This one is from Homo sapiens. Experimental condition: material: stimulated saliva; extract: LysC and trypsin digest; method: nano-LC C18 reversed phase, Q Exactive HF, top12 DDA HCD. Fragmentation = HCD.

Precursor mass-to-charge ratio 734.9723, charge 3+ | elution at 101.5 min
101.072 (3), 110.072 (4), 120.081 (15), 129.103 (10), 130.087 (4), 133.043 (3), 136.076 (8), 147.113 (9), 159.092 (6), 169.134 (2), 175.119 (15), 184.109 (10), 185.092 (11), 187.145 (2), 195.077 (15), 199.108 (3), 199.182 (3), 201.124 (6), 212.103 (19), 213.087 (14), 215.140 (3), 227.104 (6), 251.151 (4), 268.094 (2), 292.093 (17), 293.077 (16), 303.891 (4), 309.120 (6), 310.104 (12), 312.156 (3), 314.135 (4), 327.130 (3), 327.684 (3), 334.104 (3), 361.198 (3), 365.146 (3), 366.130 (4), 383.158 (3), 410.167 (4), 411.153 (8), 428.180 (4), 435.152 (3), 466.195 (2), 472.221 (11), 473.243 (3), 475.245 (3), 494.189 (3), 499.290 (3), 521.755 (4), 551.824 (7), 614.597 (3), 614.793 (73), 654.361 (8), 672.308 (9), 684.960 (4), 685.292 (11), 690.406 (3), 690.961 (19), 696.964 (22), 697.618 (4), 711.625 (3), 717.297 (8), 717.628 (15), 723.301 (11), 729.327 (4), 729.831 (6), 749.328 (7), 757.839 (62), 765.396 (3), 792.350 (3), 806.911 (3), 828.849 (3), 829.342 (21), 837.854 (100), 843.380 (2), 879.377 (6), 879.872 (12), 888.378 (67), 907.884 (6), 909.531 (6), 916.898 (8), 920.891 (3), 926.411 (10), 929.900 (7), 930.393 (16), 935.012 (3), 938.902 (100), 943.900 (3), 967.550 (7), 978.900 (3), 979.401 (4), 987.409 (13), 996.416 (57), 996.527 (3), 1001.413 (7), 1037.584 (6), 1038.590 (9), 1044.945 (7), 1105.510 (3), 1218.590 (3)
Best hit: NPDTTC(cam)GNDWVC(cam)EHRWR (good)
Modifications: carbamidomethylation on C6 and carbamidomethylation on C12
Chemical formula: C91H131N31O30S2
Monoisotopic mass: 2201.9120 Da
Mass error: -7.7 ppm
Explained intensity: 71%
Bond coverage: 14 of 16
Neutral mass: 2201.895 Da
Marked peaks:
110.072,imm H
133.043,imm C(cam)
159.092,imm W
175.119,y1
184.109,a2
185.092,internal-PD-CO
195.077,b2-NH3
212.103,b2
213.087,internal-PD
309.120,b3-H2O
310.104,b3-NH3
314.135,internal-PDT
327.130,b3
327.684,y4(2+)
361.198,y2
410.167,b4-H2O
411.153,b4-NH3
428.180,b4
472.221,y6(2+)
499.290,y3-H2O
521.755,y7(2+)
614.793,y8(2+)
654.361,y4
672.308,y9(2+)
696.964,y16(3+)
729.327,y10(2+)
729.831,y10(2+) isotope
749.328,y11-NH3(2+)
757.839,y11(2+)
765.396,y5-H2O
828.849,y12-H2O(2+)
829.342,y12-NH3(2+)
837.854,y12(2+)
879.377,y13-H2O(2+)
879.872,y13-NH3(2+)
888.378,y13(2+)
926.411,y6-NH3
929.900,y14-H2O(2+)
930.393,y14-NH3(2+)
938.902,y14(2+)
987.409,y15-H2O(2+)
996.416,y15(2+)
1044.945,y16(2+)